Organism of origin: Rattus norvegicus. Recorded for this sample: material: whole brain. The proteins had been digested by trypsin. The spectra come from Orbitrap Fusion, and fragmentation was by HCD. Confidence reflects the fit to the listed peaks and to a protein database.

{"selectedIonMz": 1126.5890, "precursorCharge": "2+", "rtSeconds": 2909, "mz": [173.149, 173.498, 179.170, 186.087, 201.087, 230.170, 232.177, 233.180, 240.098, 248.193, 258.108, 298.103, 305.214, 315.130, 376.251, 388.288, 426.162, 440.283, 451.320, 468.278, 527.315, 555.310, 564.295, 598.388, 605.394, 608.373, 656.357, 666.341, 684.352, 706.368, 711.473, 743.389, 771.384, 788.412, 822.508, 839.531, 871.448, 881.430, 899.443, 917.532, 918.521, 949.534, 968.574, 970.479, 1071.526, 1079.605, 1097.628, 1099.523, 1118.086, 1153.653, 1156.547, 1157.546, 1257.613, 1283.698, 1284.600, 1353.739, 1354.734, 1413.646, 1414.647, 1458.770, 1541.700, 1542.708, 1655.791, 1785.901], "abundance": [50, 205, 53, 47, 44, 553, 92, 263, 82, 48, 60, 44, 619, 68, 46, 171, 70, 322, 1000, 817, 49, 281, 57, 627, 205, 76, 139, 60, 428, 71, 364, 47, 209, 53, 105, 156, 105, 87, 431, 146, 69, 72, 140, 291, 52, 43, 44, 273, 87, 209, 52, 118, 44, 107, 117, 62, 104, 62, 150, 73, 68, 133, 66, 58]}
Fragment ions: 451.320 = y1 | 598.388 = y2 | 711.473 = y3 | 839.531 = y4 | 968.574 = y5 | 1153.653 = y7 | 1353.739 = y9 | 468.278 = b1 | 555.310 = b2 | 684.352 = b3 | 771.384 = b4 | 899.443 = b5 | 970.479 = b6 | 1099.523 = b7 | 1156.547 = b8 | 1284.600 = b9 | 1413.646 = b10 | 1541.700 = b11 | 822.508 = y4-NH3 | 1079.605 = y6-NH3 | 666.341 = b3-H2O | 881.430 = b5-H2O | 440.283 = a1 | 527.315 = a2 | 656.357 = a3 | 743.389 = a4 | 871.448 = a5 | 1071.526 = a7 | 186.087 = int. GQ | 201.087 = int. AE | 240.098 = int. QE-H2O | 258.108 = int. QE | 315.130 = int. EGQ | 305.214 = cleaved tag
Candidate: [TMTpro]-YSESQAEGQEQLFK[TMTpro] (prob. 99%)
Elemental formula: C87[13C]14H156N20[15N]4O33
Calculated monoisotopic mass: 2251.1618 Da
Precursor error: +0.7 ppm
Cleavages seen: 13 of 13
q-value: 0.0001
Residues the ladder does not order: none